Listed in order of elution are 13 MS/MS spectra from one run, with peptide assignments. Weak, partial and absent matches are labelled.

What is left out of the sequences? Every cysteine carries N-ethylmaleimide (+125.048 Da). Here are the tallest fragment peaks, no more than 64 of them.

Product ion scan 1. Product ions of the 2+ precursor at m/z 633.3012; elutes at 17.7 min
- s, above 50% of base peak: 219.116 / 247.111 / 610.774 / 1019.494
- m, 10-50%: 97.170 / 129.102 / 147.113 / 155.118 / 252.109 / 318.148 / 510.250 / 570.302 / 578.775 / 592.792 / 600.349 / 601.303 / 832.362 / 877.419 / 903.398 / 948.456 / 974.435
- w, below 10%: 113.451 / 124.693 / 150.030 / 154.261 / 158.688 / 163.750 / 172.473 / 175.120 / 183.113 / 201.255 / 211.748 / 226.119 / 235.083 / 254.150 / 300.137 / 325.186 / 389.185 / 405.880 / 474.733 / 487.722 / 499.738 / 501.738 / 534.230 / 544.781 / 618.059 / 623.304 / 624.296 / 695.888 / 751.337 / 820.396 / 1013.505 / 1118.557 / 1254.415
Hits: unidentified
Neutral mass: 1264.588 Da

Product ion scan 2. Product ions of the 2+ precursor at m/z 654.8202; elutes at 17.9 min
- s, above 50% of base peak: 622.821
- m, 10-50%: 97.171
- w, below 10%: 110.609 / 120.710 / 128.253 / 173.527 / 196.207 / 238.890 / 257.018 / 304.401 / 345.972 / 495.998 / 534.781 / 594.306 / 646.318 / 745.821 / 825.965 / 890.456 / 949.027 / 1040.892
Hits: unknown
Neutral mass: 1307.626 Da

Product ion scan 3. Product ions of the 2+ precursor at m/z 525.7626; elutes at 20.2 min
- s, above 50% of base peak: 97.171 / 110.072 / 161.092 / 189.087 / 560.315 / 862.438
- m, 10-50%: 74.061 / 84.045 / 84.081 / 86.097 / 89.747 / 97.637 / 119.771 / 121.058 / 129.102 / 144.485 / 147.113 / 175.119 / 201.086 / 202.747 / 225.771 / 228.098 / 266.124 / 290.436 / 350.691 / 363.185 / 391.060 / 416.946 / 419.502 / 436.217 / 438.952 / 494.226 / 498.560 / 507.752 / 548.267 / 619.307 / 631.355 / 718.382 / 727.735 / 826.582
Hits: {"TSGSSAGSLQR": "highly likely, 95%"}
Modified residues: none | Chemical formula: C40H71N15O18 | Calculated mass: 1049.5102 Da | Neutral mass: 1049.511 Da
Peak identities: 862.438 y9+, 560.315 y5+, 189.087 b2+, 161.092 a2+, 718.382 y7+, 74.061 a1+, 228.098 b3-H2O+, 175.119 y1+, 86.097 immonium L/I, 631.355 y6+, 350.691 y7-H2O++, 84.045 immonium Q-NH3

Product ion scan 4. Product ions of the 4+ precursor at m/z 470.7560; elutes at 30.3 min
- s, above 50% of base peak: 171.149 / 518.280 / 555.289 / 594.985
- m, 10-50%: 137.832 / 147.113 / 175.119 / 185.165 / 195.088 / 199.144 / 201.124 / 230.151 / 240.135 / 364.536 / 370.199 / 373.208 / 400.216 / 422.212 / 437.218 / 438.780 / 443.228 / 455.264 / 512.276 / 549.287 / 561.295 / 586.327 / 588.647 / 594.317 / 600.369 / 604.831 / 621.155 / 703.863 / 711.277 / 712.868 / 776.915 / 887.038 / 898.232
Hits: {"VVEKSESTKEYVKPEK": "highly likely, 95%"}
Modified residues: none | Chemical formula: C83H138N20O29 | Calculated mass: 1878.9939 Da | Neutral mass: 1878.995 Da
Peak identities: 171.149 a2+, 518.280 y13+++, 561.295 y14+++, 594.317 y15+++, 712.868 y12++, 147.113 y1+, 776.915 y13++, 373.208 y3+, 604.831 y10++, 703.863 y12-H2O++, 600.369 y5+, 422.212 b8-NH3++, 199.144 b2+, 230.151 int. TK

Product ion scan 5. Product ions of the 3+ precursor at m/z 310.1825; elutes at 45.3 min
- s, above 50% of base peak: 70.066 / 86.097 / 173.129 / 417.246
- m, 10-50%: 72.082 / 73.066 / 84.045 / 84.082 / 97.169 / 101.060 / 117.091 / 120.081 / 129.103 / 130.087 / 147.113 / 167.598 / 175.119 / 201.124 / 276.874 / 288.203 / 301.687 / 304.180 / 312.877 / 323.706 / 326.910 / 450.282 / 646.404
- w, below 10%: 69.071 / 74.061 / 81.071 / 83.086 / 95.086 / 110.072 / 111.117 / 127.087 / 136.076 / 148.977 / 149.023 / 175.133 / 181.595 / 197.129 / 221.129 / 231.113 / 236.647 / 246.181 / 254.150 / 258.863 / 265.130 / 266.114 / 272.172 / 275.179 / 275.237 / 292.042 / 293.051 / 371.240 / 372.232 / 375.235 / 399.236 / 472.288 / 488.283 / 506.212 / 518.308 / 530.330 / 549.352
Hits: {"QGPPVFRK": "more likely than not, 80%", "anything else": "less likely, 20%"}
Neutral mass: 927.526 Da
Peak identities: 70.066 immonium P, 72.082 immonium V, 147.113 y1+, 84.082 immonium K-NH3, 120.081 immonium F, 129.103 y1-H2O+, 450.282 y3+, 84.045 immonium Q-NH3, 130.087 y1-NH3+, 323.706 y5++, 304.180 precursor-H2O+++, 646.404 y5+, 265.130 b3-H2O+, 266.114 b3-NH3+, 74.061 y1++, 549.352 y4+, 372.232 y6++, 275.179 y4++

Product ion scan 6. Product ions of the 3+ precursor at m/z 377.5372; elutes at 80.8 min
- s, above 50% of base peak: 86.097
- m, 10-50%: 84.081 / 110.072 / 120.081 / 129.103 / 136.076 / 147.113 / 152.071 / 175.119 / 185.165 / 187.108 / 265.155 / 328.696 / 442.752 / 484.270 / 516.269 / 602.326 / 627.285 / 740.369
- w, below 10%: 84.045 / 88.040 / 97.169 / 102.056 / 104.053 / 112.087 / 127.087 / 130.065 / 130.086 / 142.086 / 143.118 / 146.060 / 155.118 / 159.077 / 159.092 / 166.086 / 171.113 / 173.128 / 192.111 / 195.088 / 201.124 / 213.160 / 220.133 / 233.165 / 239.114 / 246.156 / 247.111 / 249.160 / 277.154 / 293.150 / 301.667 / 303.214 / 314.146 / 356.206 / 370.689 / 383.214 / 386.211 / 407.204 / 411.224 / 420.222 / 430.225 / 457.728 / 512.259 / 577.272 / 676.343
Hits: {"TGIAWPSDKR": "about even, 60%", "VM(ox)LDIRPDR": "less likely, 15%", "anything else": "less likely, 25%"}
Neutral mass: 1129.590 Da
Peak identities for the first candidate: 86.097 immonium L/I, 175.119 y1+, 84.081 immonium K-NH3, 602.326 y5+, 159.092 immonium W, 301.667 y5++, 112.087 immonium R-NH3, 88.040 immonium D, 303.214 y2+, 293.150 y5-NH3++, 430.225 y7++, 159.077 b2+

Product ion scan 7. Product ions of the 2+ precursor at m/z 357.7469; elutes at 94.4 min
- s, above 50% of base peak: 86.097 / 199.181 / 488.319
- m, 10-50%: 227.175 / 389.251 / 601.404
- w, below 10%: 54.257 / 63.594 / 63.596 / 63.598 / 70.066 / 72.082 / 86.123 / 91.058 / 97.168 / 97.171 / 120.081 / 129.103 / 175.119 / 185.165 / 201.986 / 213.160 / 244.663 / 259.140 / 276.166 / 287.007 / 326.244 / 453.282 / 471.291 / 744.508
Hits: unassigned
Neutral mass: 713.479 Da

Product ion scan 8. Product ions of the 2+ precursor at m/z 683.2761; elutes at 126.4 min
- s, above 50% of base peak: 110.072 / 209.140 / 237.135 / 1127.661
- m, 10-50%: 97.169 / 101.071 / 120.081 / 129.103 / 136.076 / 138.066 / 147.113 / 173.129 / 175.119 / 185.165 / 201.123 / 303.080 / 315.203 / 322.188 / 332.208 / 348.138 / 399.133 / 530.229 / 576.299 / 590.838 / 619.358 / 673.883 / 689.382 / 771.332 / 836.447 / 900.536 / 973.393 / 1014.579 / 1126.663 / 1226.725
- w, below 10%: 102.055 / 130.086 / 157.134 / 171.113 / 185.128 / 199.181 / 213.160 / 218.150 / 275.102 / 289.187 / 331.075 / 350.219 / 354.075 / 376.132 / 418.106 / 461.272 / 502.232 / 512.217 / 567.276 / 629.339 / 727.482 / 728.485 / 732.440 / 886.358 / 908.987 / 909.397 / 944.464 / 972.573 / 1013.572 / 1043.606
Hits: unknown
Neutral mass: 1364.538 Da

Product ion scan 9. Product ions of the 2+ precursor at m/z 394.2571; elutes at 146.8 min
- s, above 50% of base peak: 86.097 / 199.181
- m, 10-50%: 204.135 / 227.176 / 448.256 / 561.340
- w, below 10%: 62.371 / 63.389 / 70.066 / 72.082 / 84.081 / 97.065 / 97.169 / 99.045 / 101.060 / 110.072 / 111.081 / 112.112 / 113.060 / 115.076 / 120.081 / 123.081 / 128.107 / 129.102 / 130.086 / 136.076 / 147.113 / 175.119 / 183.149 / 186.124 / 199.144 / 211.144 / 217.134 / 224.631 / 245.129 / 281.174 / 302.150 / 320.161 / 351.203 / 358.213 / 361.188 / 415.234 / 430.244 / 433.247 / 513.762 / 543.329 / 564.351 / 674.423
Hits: {"LLLPFGK": "almost certain, 98%"}
Modified residues: none | Chemical formula: C40H66N8O8 | Calculated mass: 786.5004 Da | Neutral mass: 786.500 Da
Peak identities: 86.097 immonium L/I, 199.181 a2+, 448.256 y4+, 227.176 b2+, 561.340 y5+, 204.135 y2+, 70.066 immonium P, 351.203 y3+, 674.423 y6+, 120.081 immonium F, 211.144 int. LP, 129.102 y1-H2O+, 84.081 immonium K-NH3, 217.134 int. PF-CO, 147.113 y1+, 183.149 int. LP-CO, 302.150 int. PFG, 245.129 int. PF, 430.244 y4-H2O+, 186.124 y2-H2O+, 358.213 int. LPF, 281.174 y5++, 415.234 int. LPFG, 224.631 y4++, 130.086 y1-NH3+

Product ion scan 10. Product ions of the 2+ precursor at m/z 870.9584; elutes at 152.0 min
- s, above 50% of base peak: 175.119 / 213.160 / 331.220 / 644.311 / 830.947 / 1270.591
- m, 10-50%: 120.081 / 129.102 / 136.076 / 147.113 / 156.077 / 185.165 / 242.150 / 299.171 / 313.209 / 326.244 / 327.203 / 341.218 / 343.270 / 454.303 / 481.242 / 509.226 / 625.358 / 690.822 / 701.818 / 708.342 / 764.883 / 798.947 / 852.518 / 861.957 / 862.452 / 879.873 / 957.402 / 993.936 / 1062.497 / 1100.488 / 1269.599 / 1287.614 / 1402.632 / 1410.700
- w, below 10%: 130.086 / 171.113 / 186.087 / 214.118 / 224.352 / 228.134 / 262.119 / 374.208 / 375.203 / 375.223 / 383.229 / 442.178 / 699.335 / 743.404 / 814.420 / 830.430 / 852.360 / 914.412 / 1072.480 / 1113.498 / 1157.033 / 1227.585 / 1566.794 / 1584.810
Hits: unknown
Neutral mass: 1739.902 Da

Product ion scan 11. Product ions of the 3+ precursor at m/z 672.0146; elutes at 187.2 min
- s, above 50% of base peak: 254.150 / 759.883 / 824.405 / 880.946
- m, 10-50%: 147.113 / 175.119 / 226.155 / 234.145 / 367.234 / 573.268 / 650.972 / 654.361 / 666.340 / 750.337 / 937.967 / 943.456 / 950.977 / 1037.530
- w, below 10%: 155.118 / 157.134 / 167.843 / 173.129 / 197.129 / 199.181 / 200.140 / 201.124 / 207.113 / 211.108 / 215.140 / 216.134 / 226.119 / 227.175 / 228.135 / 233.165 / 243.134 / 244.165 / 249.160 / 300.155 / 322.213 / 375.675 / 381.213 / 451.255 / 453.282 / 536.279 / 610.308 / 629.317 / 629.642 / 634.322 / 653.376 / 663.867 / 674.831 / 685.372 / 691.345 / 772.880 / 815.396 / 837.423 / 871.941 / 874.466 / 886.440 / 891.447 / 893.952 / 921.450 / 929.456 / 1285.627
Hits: {"LNIPDWFRHYNKGPEK": "more likely than not, 75%", "anything else": "less likely, 25%"}
Neutral mass: 2013.022 Da
Peak identities: 666.340 precursor-NH3+++, 147.113 y1+, 950.977 y15++, 654.361 y6-H2O+, 634.322 y15+++, 211.108 b2-NH3+, 228.135 b2+, 837.423 y13++, 893.952 y14++, 886.440 b7+, 536.279 b5-NH3+, 200.140 a2+

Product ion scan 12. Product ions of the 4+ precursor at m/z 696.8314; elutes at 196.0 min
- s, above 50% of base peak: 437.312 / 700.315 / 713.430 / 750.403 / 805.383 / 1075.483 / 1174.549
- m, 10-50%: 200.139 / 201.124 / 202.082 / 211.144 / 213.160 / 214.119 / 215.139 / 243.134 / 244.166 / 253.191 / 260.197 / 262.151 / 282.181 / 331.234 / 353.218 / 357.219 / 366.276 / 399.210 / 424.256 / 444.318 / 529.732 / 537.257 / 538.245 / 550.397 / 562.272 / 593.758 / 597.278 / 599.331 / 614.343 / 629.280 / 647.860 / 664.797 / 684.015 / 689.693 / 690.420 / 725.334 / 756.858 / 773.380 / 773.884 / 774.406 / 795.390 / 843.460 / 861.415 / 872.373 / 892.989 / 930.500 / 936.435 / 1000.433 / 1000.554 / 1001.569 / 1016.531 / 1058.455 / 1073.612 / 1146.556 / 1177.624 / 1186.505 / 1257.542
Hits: unidentified
Neutral mass: 2783.296 Da

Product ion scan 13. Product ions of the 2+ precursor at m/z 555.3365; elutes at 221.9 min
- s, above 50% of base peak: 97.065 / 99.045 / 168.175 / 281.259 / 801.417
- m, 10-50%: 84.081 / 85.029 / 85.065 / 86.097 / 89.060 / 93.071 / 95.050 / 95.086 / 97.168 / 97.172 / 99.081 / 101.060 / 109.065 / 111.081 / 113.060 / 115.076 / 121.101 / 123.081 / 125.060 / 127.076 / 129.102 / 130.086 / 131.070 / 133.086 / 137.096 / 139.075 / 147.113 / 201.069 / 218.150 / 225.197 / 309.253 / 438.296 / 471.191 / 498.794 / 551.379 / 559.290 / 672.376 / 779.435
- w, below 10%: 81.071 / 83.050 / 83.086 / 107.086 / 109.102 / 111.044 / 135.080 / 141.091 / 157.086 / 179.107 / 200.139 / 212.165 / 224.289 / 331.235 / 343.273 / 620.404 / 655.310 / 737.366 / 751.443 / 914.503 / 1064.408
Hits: {"RVPPVETIAK": "about even, 40%", "anything else": "about even, 60%"}
Neutral mass: 1108.658 Da
Peak identities: 86.097 immonium L/I, 147.113 y1+, 129.102 y1-H2O+, 218.150 y2+, 779.435 b7+, 130.086 y1-NH3+, 84.081 immonium K-NH3, 331.235 y3+, 751.443 a7+, 200.139 y2-H2O+

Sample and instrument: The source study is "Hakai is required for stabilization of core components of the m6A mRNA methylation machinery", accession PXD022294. The sample derives from Drosophila melanogaster. The sample: strain: S2R+; material: cells; genotype: control knockdown (lacZ dsRNA). The digest was prepared with trypsin. Mass spectrometer Q Exactive Plus, fragmentation HCD.